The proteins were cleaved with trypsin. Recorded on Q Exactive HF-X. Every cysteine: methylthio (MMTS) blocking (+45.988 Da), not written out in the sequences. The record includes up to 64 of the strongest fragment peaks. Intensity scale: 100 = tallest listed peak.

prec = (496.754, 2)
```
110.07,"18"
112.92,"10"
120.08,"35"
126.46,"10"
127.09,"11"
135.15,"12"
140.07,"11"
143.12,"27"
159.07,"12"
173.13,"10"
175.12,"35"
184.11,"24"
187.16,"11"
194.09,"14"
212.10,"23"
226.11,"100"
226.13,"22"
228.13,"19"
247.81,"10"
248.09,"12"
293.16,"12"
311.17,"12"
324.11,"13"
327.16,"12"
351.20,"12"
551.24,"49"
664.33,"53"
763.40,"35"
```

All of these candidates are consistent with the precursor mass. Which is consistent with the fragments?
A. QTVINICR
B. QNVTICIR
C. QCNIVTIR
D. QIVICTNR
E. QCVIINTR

Answer: A

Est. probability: 99%
Annotated peaks:
- 175.12: y1
- 212.10: b2-H2O
- 311.17: b3-H2O
- 324.11: y2
- 551.24: y4
- 664.33: y5
- 763.40: y6